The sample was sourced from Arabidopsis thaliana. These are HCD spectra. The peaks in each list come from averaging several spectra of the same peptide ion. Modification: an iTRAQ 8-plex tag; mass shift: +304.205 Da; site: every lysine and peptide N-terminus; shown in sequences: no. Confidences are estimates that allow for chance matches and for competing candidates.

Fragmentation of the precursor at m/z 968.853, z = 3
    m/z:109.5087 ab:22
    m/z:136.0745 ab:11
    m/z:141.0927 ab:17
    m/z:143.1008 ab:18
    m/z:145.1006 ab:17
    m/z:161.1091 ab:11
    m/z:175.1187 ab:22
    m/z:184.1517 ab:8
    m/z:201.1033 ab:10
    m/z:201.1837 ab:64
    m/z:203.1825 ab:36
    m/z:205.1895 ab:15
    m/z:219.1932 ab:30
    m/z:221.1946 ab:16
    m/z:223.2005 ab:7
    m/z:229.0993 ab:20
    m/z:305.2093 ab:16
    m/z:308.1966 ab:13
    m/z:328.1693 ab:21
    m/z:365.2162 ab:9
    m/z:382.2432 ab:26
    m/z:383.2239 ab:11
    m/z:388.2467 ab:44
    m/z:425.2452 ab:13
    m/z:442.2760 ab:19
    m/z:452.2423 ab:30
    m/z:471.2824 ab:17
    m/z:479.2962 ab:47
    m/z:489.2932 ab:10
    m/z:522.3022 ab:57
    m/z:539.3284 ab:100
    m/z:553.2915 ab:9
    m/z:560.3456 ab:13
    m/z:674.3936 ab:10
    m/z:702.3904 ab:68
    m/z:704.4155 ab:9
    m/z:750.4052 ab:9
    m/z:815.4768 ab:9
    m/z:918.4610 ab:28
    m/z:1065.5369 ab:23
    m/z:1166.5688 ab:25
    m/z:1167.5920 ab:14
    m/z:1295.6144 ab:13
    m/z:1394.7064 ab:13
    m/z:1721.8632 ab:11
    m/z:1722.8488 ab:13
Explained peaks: immonium Y (136.0745); y1 (175.1187); internal-PM-CO (201.1033); internal-PM (229.0993); intact tag (305.2093); internal-PPL (308.1966); internal-PMV (328.1693); internal-PPLG (365.2162); y4-NH3 (425.2452); y4 (442.2760); b1 (452.2423); b2-CH4SO (489.2932); y5-NH3 (522.3022); y5 (539.3284); b2 (553.2915); y6 (702.3904); y8 (918.4610); y9 (1065.5369); y10 (1166.5688); y11 (1295.6144); y12 (1394.7064); y15 (1721.8632); y15 isotope (1722.8488)
Assignment: M[Oxidation]TPTKPMVVETFSEYPPLGR
Chance of being right: 99%
Mods: oxidation on M1; Theoretical neutral mass: 2903.5386 Da; Intensity explained: 54%; Bond coverage: 12 of 19; Order not shown by the fragments: P3-K5, P6-V8, S13-E14, P17-G19